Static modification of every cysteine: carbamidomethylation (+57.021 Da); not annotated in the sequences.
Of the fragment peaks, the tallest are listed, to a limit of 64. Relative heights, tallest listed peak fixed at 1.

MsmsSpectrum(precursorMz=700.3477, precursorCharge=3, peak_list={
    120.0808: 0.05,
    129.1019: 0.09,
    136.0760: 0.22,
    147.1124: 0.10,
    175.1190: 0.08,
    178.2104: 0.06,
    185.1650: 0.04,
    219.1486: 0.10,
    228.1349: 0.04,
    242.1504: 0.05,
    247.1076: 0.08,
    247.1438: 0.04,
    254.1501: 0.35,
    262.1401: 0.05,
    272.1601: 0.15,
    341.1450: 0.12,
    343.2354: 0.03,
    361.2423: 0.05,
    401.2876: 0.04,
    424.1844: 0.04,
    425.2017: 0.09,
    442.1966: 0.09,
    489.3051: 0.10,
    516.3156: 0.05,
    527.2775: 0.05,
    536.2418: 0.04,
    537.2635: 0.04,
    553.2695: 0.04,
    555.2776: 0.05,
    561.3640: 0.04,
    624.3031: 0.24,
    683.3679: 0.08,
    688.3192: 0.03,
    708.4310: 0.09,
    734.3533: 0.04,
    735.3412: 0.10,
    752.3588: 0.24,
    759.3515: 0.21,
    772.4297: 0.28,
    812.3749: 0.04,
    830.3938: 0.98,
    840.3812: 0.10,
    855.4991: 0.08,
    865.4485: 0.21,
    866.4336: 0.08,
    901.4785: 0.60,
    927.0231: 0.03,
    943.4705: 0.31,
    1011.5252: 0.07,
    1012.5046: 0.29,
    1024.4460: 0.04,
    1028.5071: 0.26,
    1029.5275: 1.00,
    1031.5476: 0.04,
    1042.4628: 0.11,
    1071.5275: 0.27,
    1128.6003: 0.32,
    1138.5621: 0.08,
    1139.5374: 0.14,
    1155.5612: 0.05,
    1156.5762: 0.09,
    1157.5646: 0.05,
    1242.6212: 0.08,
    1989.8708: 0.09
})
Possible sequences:
  KSVEEDAAIQYLQAQYDK | 99%
Mods: none
Elemental formula: C92H143N23O33
Intensity explained: 44%
Precursor neutral mass: 2098.021 Da
Stretches of unproven order: K1-D6
Peak annotations: 129.1019: y1-H2O; 136.0760: imm Y; 147.1124: y1; 242.1504: internal-IQ; 262.1401: y2; 425.2017: y3; 536.2418: y4-NH3; 553.2695: y4; 555.2776: b5-H2O; 624.3031: y5; 688.3192: b6; 734.3533: y6-H2O; 735.3412: y6-NH3; 752.3588: y6; 759.3515: b7; 812.3749: b8-H2O; 830.3938: b8; 865.4485: y7; 943.4705: b9; 1028.5071: y8; 1071.5275: b10; 1138.5621: y9-H2O; 1139.5374: y9-NH3; 1156.5762: y9

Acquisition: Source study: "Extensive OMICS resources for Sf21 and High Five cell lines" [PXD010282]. The study covers Spodoptera frugiperda and Trichoplusia ni. Conditions of this sample: strain: High Five; material: cells; extract: tryptic peptides, high pH reversed-phase prefractionated; method: MaxQuant Andromeda peak list, HCD FTMS. Proteins were digested with trypsin. Peaks come from MaxQuant's processed lists, in which most multiply charged fragments are given as 1+.